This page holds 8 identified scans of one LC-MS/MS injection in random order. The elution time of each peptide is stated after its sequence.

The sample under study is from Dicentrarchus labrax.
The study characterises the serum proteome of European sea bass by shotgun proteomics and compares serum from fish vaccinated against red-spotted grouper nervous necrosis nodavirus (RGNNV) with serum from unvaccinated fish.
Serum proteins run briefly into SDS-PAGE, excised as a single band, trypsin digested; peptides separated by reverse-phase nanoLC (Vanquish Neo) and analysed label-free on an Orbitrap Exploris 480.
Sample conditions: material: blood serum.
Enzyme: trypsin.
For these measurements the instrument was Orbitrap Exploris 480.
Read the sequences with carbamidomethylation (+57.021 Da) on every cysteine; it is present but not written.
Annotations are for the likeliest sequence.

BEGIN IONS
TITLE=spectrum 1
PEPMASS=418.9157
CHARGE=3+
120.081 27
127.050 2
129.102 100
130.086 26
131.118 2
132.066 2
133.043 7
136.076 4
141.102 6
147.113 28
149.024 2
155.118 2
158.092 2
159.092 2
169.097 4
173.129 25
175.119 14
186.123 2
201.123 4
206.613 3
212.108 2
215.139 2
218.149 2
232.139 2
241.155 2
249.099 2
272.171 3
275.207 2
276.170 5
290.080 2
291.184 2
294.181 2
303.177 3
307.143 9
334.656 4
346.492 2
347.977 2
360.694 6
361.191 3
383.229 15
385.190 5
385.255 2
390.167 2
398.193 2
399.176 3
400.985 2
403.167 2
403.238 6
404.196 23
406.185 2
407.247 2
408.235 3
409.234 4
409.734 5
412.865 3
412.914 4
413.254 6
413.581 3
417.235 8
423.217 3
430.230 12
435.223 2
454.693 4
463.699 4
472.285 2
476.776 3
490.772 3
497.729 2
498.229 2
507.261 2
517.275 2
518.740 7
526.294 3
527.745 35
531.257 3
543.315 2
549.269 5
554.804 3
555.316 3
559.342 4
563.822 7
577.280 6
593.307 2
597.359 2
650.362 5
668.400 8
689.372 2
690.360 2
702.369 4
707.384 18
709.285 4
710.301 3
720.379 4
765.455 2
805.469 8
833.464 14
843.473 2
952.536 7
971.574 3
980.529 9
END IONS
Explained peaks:
- 147.113: y1 +K
- 275.207: y2 +K
- 559.342: y9++
- 423.217: b3 +HER
- 212.108: b3++
- 720.379: b6 +PIS
- 360.694: b6++
- 833.464: b7 +L
- 417.235: b7++
- 980.529: b8 +F
- 490.772: b8++
- 129.102: y1-H2O
- 130.086: y1-NH3
- 249.099: b2-H2O
- 406.185: b3-NH3
- 702.369: b6-H2O
- 408.235: b7-H2O++
- 805.469: a7
- 952.536: a8
- 412.914: parent-H2O+++
- 120.081: Imm-F
Candidates:
- HERPISLFKK 98%
Retention time: 23.9 min

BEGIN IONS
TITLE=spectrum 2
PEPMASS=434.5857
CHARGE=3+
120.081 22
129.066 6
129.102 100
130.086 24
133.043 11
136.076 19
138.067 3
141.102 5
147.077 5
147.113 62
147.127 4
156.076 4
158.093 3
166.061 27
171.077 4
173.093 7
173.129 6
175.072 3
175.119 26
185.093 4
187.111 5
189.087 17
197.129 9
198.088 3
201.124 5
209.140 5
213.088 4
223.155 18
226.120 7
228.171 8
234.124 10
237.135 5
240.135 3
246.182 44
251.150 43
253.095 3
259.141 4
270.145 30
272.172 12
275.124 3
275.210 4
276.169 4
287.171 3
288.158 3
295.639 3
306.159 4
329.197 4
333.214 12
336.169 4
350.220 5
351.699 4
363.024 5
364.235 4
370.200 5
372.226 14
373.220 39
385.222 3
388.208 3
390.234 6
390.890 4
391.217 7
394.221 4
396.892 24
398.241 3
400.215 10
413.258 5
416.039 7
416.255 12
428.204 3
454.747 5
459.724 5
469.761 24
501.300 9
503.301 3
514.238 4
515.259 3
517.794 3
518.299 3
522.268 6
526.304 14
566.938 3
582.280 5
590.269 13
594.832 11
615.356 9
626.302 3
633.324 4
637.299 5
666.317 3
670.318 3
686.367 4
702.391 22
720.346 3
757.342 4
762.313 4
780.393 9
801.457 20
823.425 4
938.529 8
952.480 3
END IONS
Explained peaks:
- 175.119: y1 +R
- 276.169: y2 +T
- 373.220: y3 +P
- 187.111: y3++
- 615.356: y5 +NK
- 702.391: y6 +S
- 351.699: y6++
- 801.457: y7 +V
- 938.529: y8 +H
- 469.761: y8++
- 526.304: y9++ +L
- 594.832: y10++ +H
- 396.892: y10+++
- 251.150: b2 +IH
- 364.235: b3 +L
- 501.300: b4 +H
- 158.093: y1-NH3
- 259.141: y2-NH3
- 517.794: y9-NH3++
- 223.155: a2
- 350.220: internal LHV
- 388.208: internal HLH
- 518.299: y9-NH3++ isotope
Candidates:
- IHLHVSNKPTR 99%
Retention time: 17.1 min

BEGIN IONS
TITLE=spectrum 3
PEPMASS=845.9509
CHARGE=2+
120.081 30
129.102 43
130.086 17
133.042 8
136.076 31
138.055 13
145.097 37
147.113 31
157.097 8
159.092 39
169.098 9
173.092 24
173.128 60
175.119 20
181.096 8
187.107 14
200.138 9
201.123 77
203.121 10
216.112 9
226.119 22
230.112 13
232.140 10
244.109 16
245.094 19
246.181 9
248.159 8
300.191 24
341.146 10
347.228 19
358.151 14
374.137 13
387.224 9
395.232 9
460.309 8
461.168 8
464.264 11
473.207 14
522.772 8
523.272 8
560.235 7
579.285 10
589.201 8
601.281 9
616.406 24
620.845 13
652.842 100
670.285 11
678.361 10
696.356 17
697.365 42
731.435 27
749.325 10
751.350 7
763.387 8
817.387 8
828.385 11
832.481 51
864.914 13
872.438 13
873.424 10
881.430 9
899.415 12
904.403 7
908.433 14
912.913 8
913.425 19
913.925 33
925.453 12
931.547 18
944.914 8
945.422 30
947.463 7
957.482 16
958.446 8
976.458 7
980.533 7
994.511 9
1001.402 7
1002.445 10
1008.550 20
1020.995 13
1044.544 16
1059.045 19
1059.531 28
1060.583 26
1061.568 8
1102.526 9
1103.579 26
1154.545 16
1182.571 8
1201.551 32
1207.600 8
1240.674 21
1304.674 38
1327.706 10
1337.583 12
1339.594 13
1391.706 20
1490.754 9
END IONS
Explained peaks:
- 147.113: y1 +K
- 246.181: y2 +V
- 347.228: y3 +T
- 460.309: y4 +I
- 616.406: y6 +GV
- 731.435: y7 +N(+0.98)
- 832.481: y8 +T
- 931.547: y9 +V
- 1060.583: y10 +E
- 1304.674: y12 +PM(+15.99)
- 652.842: y12++
- 1391.706: y13 +S
- 696.356: y13++
- 201.123: b2 +TV
- 300.191: b3 +V
- 387.224: b4 +S
- 129.102: y1-H2O
- 130.086: y1-NH3
- 1240.674: y12-CH4SO
- 620.845: y12-CH4SO++
- 1327.706: y13-CH4SO
- 173.128: a2
- 374.137: internal PM(+15.99)E
- 461.168: internal SPM(+15.99)E
- 473.207: internal PM(+15.99)EV
Candidates:
- TVVSPM(+15.99)EVTN(+0.98)GVITVK 95%
Retention time: 56.6 min

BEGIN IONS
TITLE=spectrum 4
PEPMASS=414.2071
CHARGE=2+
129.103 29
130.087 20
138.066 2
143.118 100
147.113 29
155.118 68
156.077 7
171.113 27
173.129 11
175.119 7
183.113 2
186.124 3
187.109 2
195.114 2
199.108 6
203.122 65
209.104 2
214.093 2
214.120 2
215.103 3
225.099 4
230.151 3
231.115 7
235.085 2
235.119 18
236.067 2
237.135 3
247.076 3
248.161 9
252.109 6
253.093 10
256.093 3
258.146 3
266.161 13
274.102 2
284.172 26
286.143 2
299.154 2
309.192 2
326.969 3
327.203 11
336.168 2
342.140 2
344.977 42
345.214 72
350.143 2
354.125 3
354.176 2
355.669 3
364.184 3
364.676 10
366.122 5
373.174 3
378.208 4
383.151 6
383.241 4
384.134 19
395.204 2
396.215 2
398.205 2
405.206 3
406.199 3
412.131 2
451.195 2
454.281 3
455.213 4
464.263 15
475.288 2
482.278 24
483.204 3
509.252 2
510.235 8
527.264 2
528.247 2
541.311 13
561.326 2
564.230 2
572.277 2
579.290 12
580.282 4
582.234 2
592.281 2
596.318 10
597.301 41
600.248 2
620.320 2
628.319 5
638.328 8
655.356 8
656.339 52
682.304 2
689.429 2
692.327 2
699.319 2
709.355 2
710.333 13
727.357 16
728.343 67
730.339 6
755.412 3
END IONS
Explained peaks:
- 147.113: y1 +K
- 248.161: y2 +T
- 345.214: y3 +P
- 482.278: y4 +H
- 597.301: y5 +N(+0.98)
- 299.154: y5++
- 728.343: y6 +M
- 364.676: y6++
- 231.115: b2 +VM
- 483.204: b4 +N(+0.98)H
- 129.103: y1-H2O
- 130.087: y1-NH3
- 230.151: y2-H2O
- 327.203: y3-H2O
- 464.263: y4-H2O
- 579.290: y5-H2O
- 710.333: y6-H2O
- 355.669: y6-H2O++
- 203.122: a2
- 405.206: parent-H2O++
- 336.168: internal HPT
- 384.134: internal MN(+0.98)H
- 451.195: internal N(+0.98)HPT
Candidates:
- VMN(+0.98)HPTK 99%
Retention time: 13.3 min

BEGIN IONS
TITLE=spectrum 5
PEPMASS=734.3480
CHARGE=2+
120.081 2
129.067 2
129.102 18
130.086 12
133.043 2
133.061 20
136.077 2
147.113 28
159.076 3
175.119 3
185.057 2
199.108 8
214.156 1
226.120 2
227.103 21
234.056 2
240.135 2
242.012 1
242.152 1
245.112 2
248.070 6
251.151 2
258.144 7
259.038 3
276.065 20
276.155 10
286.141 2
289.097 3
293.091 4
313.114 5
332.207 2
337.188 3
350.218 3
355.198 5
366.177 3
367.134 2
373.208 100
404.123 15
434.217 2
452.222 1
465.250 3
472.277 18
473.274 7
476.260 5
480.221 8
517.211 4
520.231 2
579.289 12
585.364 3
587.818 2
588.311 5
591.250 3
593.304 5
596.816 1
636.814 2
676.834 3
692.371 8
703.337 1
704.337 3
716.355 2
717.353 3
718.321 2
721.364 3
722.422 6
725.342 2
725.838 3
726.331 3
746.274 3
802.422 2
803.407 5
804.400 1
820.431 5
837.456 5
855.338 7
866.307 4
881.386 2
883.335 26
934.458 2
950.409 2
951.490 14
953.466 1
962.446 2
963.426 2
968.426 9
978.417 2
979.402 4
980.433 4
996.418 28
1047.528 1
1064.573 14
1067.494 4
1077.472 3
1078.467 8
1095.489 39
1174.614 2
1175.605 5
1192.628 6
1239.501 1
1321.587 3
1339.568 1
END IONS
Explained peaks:
- 147.113: y1 +K
- 276.155: y2 +E
- 373.208: y3 +P
- 472.277: y4 +V
- 585.364: y5 +I
- 722.422: y6 +H
- 951.490: y8 +ND
- 1064.573: y9 +L
- 1192.628: y10 +Q
- 596.816: y10++
- 676.834: y11++ +C
- 276.065: b2 +DC
- 404.123: b3 +Q
- 517.211: b4 +L
- 746.274: b6 +ND
- 883.335: b7 +H
- 996.418: b8 +I
- 1095.489: b9 +V
- 1321.587: b11 +PE
- 129.102: y1-H2O
- 130.086: y1-NH3
- 258.144: y2-H2O
- 355.198: y3-H2O
- 934.458: y8-NH3
- 1174.614: y10-H2O
- 1175.605: y10-NH3
- 587.818: y10-H2O++
- 588.311: y10-NH3++
- 866.307: b7-NH3
- 978.417: b8-H2O
- 979.402: b8-NH3
- 1077.472: b9-H2O
- 1078.467: b9-NH3
- 248.070: a2
- 855.338: a7
- 968.426: a8
- 1067.494: a9
- 725.342: parent-H2O++
- 725.838: parent-NH3++
- 199.108: internal PE-CO
- 214.156: internal QL-CO
- 227.103: internal PE
- 242.152: internal QL
- 251.151: internal HI
- 289.097: internal CQ
- 350.218: internal HIV
- 366.177: internal DHI
- 367.134: internal NDH
- 480.221: internal LNDH
- 133.043: Imm-C(cam)
Candidates:
- DCQLNDHIVPEK 99%
Retention time: 34.8 min

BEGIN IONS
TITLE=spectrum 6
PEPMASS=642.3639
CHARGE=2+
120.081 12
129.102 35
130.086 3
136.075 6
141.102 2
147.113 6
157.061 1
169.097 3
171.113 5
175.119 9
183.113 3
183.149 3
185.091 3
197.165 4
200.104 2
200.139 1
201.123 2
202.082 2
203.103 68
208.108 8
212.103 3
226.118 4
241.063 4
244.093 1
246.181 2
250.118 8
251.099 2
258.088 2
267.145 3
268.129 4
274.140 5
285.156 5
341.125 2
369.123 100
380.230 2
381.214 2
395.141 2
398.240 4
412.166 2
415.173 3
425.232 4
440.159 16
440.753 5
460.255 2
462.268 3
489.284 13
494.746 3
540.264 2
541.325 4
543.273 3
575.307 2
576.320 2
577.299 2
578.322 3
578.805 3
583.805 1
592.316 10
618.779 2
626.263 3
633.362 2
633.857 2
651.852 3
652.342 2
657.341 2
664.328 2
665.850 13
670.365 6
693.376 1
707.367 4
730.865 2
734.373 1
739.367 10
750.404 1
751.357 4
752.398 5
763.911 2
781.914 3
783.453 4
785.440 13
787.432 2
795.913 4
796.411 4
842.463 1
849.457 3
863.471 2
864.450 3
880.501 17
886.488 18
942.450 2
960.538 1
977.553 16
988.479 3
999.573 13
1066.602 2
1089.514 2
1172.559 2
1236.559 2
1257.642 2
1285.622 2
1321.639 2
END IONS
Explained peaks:
- 147.113: y1 +K
- 246.181: y2 +V
- 575.307: y5 +AEE
- 785.440: y7 +PL
- 886.488: y8 +T
- 999.573: y9 +I
- 157.061: b1 +(+42.01)-N
- 285.156: b2 +K
- 398.240: b3 +I
- 129.102: y1-H2O
- 130.086: y1-NH3
- 267.145: b2-H2O
- 268.129: b2-NH3
- 380.230: b3-H2O
- 381.214: b3-NH3
- 633.362: parent-H2O++
- 633.857: parent-NH3++
Candidates:
- (+42.01)-NKITPLAEEVK 85%
Retention time: 41.5 min

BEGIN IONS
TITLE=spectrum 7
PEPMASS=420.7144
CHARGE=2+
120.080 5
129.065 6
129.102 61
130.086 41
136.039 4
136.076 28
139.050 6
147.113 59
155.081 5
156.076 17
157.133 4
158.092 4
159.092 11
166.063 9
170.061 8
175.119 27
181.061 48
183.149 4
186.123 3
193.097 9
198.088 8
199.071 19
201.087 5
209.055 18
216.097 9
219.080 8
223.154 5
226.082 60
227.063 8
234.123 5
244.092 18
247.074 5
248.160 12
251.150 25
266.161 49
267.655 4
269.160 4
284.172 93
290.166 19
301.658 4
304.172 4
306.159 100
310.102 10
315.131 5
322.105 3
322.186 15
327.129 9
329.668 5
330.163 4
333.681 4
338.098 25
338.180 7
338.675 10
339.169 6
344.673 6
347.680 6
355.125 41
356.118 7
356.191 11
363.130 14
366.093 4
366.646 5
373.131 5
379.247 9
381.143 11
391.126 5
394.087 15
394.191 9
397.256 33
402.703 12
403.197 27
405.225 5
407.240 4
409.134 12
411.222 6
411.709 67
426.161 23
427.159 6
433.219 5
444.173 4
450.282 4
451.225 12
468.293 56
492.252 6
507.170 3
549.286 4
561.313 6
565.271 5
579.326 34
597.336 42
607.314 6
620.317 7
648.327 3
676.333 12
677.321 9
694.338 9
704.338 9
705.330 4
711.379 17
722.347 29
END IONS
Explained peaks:
- 147.113: y1 +K
- 284.172: y2 +H
- 397.256: y3 +I
- 468.293: y4 +A
- 597.336: y5 +E
- 711.379: y6 +N
- 356.191: y6++
- 244.092: b2 +EN
- 373.131: b3 +E
- 444.173: b4 +A
- 129.102: y1-H2O
- 130.086: y1-NH3
- 266.161: y2-H2O
- 379.247: y3-H2O
- 450.282: y4-H2O
- 579.326: y5-H2O
- 290.166: y5-H2O++
- 347.680: y6-NH3++
- 226.082: b2-H2O
- 355.125: b3-H2O
- 426.161: b4-H2O
- 216.097: a2
- 411.709: parent-H2O++
- 201.087: internal EA
- 223.154: internal IH-CO
- 251.150: internal IH
- 315.131: internal NEA
- 322.186: internal AIH
Candidates:
- ENEAIHK 99%
Retention time: 23.9 min

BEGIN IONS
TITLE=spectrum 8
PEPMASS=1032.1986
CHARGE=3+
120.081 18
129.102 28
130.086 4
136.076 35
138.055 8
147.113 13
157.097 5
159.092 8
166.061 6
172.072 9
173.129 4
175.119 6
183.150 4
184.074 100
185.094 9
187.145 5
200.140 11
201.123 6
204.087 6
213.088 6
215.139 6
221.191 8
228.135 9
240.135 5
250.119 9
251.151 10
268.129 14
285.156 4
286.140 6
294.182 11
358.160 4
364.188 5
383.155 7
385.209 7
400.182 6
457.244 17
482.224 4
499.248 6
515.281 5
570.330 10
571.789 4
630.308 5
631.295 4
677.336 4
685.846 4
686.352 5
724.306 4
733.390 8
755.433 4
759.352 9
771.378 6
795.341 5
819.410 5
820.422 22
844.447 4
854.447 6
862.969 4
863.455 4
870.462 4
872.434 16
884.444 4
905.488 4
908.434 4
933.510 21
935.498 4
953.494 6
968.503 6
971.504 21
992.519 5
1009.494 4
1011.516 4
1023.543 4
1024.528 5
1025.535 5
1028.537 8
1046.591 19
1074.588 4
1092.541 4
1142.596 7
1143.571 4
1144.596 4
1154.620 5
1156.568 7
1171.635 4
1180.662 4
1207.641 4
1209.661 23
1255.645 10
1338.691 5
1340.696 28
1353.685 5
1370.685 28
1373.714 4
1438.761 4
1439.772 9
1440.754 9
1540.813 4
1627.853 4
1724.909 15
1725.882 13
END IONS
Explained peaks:
- 147.113: y1 +K
- 294.182: y2 +F
- 457.244: y3 +Y
- 570.330: y4 +I
- 733.390: y5 +Y
- 820.422: y6 +S
- 933.510: y7 +I
- 1046.591: y8 +L
- 1209.661: y9 +Y
- 1340.696: y10 +M
- 1439.772: y11 +V
- 1540.813: y12 +T
- 1627.853: y13 +S
- 1724.909: y14 +P
- 515.281: b5
- 630.308: b6 +D
- 759.352: b7 +E
- 872.434: b8 +L
- 971.504: b9 +V
- 1028.537: b10 +G
- 571.789: b11++ +N
- 1255.645: b12 +L
- 1370.685: b13 +D
- 685.846: b13++
- 129.102: y1-H2O
- 130.086: y1-NH3
- 854.447: y14-NH3++
- 968.503: y16-NH3++
- 1338.691: y23-NH3++
- 953.494: b9-H2O
- 1011.516: b10-NH3
- 677.336: b13-NH3++
- 819.410: b16-H2O++
- 844.447: a8
- 157.097: internal VG
- 172.072: internal GN
- 173.129: internal TV-CO
- 185.094: internal PS
- 200.140: internal NL-CO
- 201.123: internal TV
- 213.088: internal DP
- 228.135: internal NL
- 268.129: internal PST-H2O
- 285.156: internal GNL
- 286.140: internal PST
- 358.160: internal IDE
- 364.188: internal ISY
- 385.209: internal PSTV
- 400.182: internal GNLD
- 120.081: Imm-F
- 136.076: Imm-Y
- 686.352: b13++ isotope
Candidates:
- TN(+0.98)GKIDELVGNLDPSTVMYLISYIYFK 95%
Retention time: 100.1 min